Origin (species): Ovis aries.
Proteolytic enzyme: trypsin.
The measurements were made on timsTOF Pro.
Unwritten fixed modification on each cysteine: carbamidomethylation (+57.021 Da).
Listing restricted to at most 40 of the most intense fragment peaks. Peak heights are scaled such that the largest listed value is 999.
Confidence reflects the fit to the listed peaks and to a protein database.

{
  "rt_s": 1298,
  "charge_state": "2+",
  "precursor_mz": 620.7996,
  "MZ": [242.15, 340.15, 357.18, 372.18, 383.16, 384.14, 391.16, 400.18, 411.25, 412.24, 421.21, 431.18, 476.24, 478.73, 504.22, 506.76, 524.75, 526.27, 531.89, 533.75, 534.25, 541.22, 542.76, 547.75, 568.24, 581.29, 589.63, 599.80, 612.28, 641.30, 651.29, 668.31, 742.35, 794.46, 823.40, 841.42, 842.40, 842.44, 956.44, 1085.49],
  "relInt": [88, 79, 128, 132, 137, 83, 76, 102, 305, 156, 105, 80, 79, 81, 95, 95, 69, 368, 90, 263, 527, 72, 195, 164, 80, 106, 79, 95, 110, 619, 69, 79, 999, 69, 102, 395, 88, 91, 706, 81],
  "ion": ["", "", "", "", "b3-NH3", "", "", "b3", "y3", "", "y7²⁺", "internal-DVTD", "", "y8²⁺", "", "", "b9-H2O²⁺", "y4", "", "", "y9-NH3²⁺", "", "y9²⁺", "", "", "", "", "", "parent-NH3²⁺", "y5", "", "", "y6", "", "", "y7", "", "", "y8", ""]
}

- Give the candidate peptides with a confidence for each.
  (carb)-LQDVTDDHVR
Match confidence: 0.85

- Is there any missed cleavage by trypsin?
  No.

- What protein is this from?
  Biliverdin reductase B (BLVRB, A0AC11BPP0), residues 164 to 173; the same sequence is also encoded elsewhere (other genes: 1).